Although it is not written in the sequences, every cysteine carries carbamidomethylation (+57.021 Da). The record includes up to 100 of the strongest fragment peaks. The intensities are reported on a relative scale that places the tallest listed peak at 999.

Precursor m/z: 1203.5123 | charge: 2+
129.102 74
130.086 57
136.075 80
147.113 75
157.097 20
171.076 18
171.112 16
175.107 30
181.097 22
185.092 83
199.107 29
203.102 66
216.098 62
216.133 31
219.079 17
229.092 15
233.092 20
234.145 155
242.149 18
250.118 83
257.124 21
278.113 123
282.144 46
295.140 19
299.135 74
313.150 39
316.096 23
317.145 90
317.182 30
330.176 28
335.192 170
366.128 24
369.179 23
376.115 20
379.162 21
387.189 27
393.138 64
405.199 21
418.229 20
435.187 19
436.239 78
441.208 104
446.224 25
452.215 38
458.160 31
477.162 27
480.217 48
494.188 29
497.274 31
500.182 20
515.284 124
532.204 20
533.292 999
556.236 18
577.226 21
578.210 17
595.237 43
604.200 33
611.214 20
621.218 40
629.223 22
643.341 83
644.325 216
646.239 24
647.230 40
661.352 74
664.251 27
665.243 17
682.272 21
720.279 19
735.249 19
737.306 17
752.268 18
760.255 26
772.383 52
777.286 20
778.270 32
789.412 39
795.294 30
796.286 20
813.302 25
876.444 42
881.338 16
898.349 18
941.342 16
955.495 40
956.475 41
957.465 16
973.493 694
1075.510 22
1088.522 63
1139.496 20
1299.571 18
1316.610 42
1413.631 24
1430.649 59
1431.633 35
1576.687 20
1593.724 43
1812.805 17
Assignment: TTNYDSMYNNNDPSQQPTTSK
Probability correct: 99%
Other candidates: none
Formula: C98H148N28O41S
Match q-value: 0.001
Precursor neutral mass: 2405.010 Da
Termini: one end was not made by the enzyme
Order taken from the database: Y4-D5
Fragment ions: [(129.102, "y1-H2O"), (130.086, "y1-NH3"), (136.075, "Imm-Y"), (147.113, "y1"), (171.112, "PT-CO internal"), (175.107, "a2"), (181.097, "PT-H2O internal"), (185.092, "b2-H2O"), (199.107, "PT internal"), (203.102, "b2"), (216.098, "TN internal"), (216.133, "y2-H2O"), (219.079, "SM internal"), (229.092, "NN internal"), (234.145, "y2"), (250.118, "NY-CO internal"), (257.124, "QQ internal"), (278.113, "NY internal"), (295.140, "PSQ-H2O internal"), (299.135, "b3-H2O"), (313.150, "PSQ internal"), (317.145, "b3"), (317.182, "y3-H2O"), (335.192, "y3"), (366.128, "YDS internal"), (379.162, "TNY internal"), (387.189, "PTTS internal"), (393.138, "NYD internal"), (418.229, "y4-H2O"), (436.239, "y4"), (441.208, "PSQQ internal"), (458.160, "NNND internal"), (494.188, "TNYD internal"), (515.284, "y5-H2O"), (533.292, "y5"), (577.226, "b5-H2O"), (578.210, "b5-NH3"), (595.237, "b5"), (643.341, "y6-H2O"), (644.325, "y6-NH3"), (661.352, "y6"), (664.251, "b6-H2O"), (665.243, "b6-NH3"), (682.272, "b6"), (772.383, "y7-NH3"), (789.412, "y7"), (795.294, "b7-H2O"), (796.286, "b7-NH3"), (813.302, "b7"), (876.444, "y8"), (956.475, "y9-NH3"), (973.493, "y9"), (1088.522, "y10"), (1299.571, "y12-NH3"), (1316.610, "y12"), (1413.631, "y13-NH3"), (1430.649, "y13"), (1576.687, "y14-NH3"), (1593.724, "y14")]

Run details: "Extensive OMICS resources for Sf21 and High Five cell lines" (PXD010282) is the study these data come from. The study covers Spodoptera frugiperda and Trichoplusia ni. Protease for the digest: trypsin. Where isotope peaks gave a fragment's charge, it was converted to its singly charged m/z.